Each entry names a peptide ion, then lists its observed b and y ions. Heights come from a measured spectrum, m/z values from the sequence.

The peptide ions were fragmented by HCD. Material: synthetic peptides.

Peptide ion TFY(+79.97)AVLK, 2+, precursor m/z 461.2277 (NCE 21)
```text
m/z 147.113; y 0.11; id y1+
m/z 249.123; y 0.26; id b2+
m/z 260.197; y 0.07; id y2+
m/z 359.265; y 0.02; id y3+
m/z 410.704; y 0.17; id y6++
m/z 430.302; y 0.06; id y4+
m/z 492.153; y 0.04; id b3+
m/z 563.190; y 0.05; id b4+
m/z 662.259; y 0.07; id b5+
m/z 673.332; y 1.00; id y5+
m/z 775.343; y 0.03; id b6+
m/z 820.400; y 0.18; id y6+
```

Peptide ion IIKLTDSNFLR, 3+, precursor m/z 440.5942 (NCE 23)
```text
m/z 175.119; y 0.06; id y1+
m/z 218.139; y 0.05; id y3++
m/z 227.175; y 0.14; id b2+
m/z 275.161; y 0.03; id y4++
m/z 285.205; y 0.01; id b5++
m/z 288.203; y 0.19; id y2+
m/z 318.677; y 0.04; id y5++
m/z 342.718; y 0.07; id b6++
m/z 355.270; y 0.02; id b3+
m/z 386.234; y 0.04; id b7++
m/z 435.271; y 0.43; id y3+
m/z 443.256; y 0.02; id b8++
m/z 468.354; y 0.02; id b4+
m/z 516.790; y 0.01; id b9++
m/z 547.304; y 1.00; id y9++
m/z 549.314; y 0.17; id y4+
m/z 569.402; y 0.02; id b5+
m/z 603.846; y 0.69; id y10++
m/z 636.346; y 0.12; id y5+
m/z 684.429; y 0.06; id b6+
m/z 751.373; y 0.04; id y6+
m/z 771.461; y 0.04; id b7+
m/z 852.421; y 0.07; id y7+
m/z 885.504; y 0.05; id b8+
m/z 965.505; y 0.10; id y8+
```

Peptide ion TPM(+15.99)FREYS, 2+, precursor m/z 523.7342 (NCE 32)
```text
m/z 106.050; y 0.07; id y1+
m/z 199.108; y 0.10; id b2+
m/z 269.113; y 0.02; id y2+
m/z 325.160; y 0.02; id b5++
m/z 389.681; y 0.03; id b6++
m/z 471.213; y 0.03; id b7++
m/z 473.210; y 1.00; id y7++
m/z 554.257; y 0.09; id y4+
m/z 649.313; y 0.03; id b5+
m/z 701.325; y 0.41; id y5+
m/z 778.355; y 0.06; id b6+
m/z 848.361; y 0.43; id y6+
m/z 945.413; y 0.09; id y7+
```

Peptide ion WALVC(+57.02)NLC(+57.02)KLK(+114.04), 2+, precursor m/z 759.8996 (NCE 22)
```text
m/z 258.124; y 0.40; id b2+
m/z 261.156; y 0.67; id y1+
m/z 371.208; y 0.52; id b3+
m/z 374.240; y 0.17; id y2+
m/z 470.276; y 0.21; id b4+
m/z 502.335; y 0.13; id y3+
m/z 630.307; y 0.13; id b5+
m/z 631.341; y 0.63; id y9++
m/z 662.365; y 0.40; id y4+
m/z 775.449; y 0.19; id y5+
m/z 889.492; y 0.19; id y6+
m/z 1049.523; y 1.00; id y7+
m/z 1145.559; y 0.20; id b9+
m/z 1148.591; y 0.47; id y8+
m/z 1258.644; y 0.53; id b10+
m/z 1261.676; y 0.24; id y9+
```

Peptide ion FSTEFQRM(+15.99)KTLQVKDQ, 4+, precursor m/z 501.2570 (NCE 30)
```text
m/z 147.076; y 0.30; id y1+
m/z 235.108; y 0.16; id b2+
m/z 262.103; y 0.10; id y2+
m/z 365.708; y 0.02; id y6++
m/z 390.198; y 0.11; id y3+
m/z 464.254; y 0.01; id y11+++
m/z 480.280; y 0.04; id y8++
m/z 489.267; y 0.11; id y4+
m/z 513.277; y 0.08; id y12+++
m/z 556.291; y 0.12; id y13+++
m/z 589.973; y 0.56; id y14+++
m/z 617.325; y 0.11; id y5+
m/z 618.984; y 0.94; id y15+++
m/z 619.317; y 1.00; id b15+++
m/z 631.848; y 0.02; id y10++
m/z 695.877; y 0.03; id y11++
m/z 730.409; y 0.08; id y6+
m/z 769.411; y 0.08; id y12++
m/z 831.457; y 0.05; id y7+
m/z 833.933; y 0.06; id y13++
```

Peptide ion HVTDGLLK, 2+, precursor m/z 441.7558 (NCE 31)
```text
m/z 147.113; y 0.79; id y1+
m/z 237.135; y 1.00; id b2+
m/z 260.197; y 0.52; id y2+
m/z 338.182; y 0.05; id b3+
m/z 373.281; y 0.04; id y3+
m/z 430.302; y 0.33; id y4+
m/z 453.209; y 0.15; id b4+
m/z 510.231; y 0.52; id b5+
m/z 545.329; y 0.08; id y5+
m/z 623.315; y 0.91; id b6+
m/z 646.377; y 0.80; id y6+
m/z 736.399; y 0.12; id b7+
m/z 745.445; y 0.46; id y7+
```

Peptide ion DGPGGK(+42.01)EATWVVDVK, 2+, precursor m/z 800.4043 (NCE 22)
```text
m/z 147.113; y 0.08; id y1+
m/z 246.181; y 0.15; id y2+
m/z 327.130; y 0.07; id b4+
m/z 361.208; y 0.28; id y3+
m/z 384.151; y 0.05; id b5+
m/z 460.277; y 0.20; id y4+
m/z 554.257; y 0.16; id b6+
m/z 559.345; y 0.14; id y5+
m/z 570.770; y 0.02; id b11++
m/z 608.832; y 0.03; id y10++
m/z 683.299; y 0.11; id b7+
m/z 714.380; y 1.00; id y13++
m/z 742.891; y 0.17; id y14++
m/z 745.424; y 0.13; id y6+
m/z 754.337; y 0.07; id b8+
m/z 846.472; y 0.14; id y7+
m/z 855.384; y 0.08; id b9+
m/z 917.509; y 0.20; id y8+
m/z 1041.464; y 0.06; id b10+
m/z 1046.552; y 0.33; id y9+
m/z 1140.532; y 0.12; id b11+
m/z 1216.657; y 0.11; id y10+
m/z 1239.600; y 0.12; id b12+
m/z 1273.679; y 0.13; id y11+
m/z 1330.700; y 0.05; id y12+
m/z 1354.627; y 0.08; id b13+
m/z 1453.696; y 0.05; id b14+
```